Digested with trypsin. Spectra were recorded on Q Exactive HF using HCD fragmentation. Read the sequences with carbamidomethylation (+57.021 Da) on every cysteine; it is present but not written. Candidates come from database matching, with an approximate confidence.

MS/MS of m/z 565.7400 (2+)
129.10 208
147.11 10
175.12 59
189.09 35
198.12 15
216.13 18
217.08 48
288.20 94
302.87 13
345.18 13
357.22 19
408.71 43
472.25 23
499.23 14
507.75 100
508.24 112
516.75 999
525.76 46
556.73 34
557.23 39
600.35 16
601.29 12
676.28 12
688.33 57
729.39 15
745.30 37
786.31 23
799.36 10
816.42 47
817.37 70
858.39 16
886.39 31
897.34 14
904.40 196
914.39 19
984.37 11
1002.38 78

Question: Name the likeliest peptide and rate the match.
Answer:
  KSESEDS[Phospho]IR, high

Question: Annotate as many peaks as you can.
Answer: 516.75 (precursor-H3PO4++); 904.40 (y8-H3PO4); 288.20 (y2); 1002.38 (y8); 817.37 (y7-H3PO4); 175.12 (y1); 688.33 (y6-H3PO4); 217.08 (internal SE); 557.23 (precursor-NH3++); 745.30 (b7-H3PO4); 189.09 (internal SE-CO); 556.73 (precursor-H2O++); 472.25 (y4-H3PO4); 786.31 (y6); 357.22 (y3-H3PO4); 216.13 (b2); 858.39 (b8-H3PO4); 198.12 (b2-H2O); 897.34 (y7-H2O); 345.18 (b3); 676.28 (b6); 601.29 (y5-H3PO4); 984.37 (y8-H2O)

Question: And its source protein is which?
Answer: Sodium channel protein type 1 subunit alpha (SCN1A, P35498), residues 522 to 530; the same sequence is also encoded elsewhere (other genes: 2).